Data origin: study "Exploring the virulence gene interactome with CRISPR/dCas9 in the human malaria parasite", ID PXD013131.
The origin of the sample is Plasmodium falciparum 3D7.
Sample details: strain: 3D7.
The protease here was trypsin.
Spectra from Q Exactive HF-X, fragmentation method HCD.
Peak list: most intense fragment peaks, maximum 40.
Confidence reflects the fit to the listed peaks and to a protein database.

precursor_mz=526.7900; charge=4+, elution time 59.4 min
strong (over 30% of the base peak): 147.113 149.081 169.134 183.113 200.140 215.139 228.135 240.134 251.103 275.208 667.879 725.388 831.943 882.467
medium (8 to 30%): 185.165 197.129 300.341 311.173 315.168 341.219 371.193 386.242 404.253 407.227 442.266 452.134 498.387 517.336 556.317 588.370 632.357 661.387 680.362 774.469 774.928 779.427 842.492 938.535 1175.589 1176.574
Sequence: LNITNVDAYRDLQAIEKK (confidence 0.99)
Modifications: none; Molecular formula: C92H154N26O30; Error: -0.7 ppm; Bonds covered: 12 of 17; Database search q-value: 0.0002; Species: Plasmodium falciparum; Order not shown by the fragments: L1-N2, Y9-Q13
Fragment annotation: 147.113: y1, 275.208: y2, 404.253: y3, 517.336: y4, 588.370: y5, 632.357: y10(2+), 667.879: y11(2+), 725.388: y12(2+), 774.928: y13(2+), 831.943: y14(2+), 882.467: y15(2+), 228.135: b2, 341.219: b3, 442.266: b4, 556.317: b5, 386.242: y3-H2O, 200.140: a2, 197.129: internal IT-H2O, 215.139: internal IT, 315.168: internal TNV